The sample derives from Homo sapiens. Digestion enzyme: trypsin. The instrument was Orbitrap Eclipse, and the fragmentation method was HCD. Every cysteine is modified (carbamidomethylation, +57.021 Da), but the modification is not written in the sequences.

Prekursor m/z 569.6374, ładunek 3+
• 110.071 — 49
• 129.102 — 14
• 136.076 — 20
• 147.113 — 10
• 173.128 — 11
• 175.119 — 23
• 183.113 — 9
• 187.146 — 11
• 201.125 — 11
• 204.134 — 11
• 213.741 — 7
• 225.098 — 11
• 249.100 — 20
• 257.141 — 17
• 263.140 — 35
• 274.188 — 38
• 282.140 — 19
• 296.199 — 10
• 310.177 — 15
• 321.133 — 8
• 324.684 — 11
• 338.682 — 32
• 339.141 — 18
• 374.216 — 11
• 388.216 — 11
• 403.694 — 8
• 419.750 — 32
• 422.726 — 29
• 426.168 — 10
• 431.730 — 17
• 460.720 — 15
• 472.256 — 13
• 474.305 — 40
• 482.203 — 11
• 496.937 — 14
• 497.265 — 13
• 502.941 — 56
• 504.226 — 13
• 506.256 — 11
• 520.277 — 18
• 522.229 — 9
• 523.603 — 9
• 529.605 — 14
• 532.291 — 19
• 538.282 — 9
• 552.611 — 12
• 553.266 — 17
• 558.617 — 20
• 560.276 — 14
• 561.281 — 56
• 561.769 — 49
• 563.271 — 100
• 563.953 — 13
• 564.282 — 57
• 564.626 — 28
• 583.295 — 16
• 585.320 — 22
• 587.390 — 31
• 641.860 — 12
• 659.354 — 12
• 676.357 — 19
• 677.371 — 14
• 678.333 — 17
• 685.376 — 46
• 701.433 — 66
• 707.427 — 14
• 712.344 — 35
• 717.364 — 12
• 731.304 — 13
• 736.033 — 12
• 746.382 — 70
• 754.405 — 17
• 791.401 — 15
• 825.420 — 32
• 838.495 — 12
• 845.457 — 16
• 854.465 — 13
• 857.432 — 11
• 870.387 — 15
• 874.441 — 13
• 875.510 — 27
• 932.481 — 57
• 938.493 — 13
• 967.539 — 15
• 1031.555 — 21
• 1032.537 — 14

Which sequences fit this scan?
RPDGHIVSVSVNGDVR - 99%

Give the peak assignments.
[(110.071, "imm. H"), (175.119, "y1"), (274.188, "y2"), (282.140, "b5++"), (338.682, "b6++"), (388.216, "b7++"), (422.726, "b8-H2O++"), (431.730, "b8++"), (472.256, "b9-H2O++"), (560.276, "y5"), (563.271, "b5"), (563.953, "precursor-NH3+++"), (659.354, "y6"), (676.357, "b6"), (717.364, "b14++"), (746.382, "y7"), (845.457, "y8"), (932.481, "y9"), (1031.555, "y10")]
Probably co-isolated: NSHSLTTEHNLSVLR/3 at m/z 569.97, with b3 339.141, y4 474.305, y5 587.390, y6 701.433, y7 838.495, y8 967.539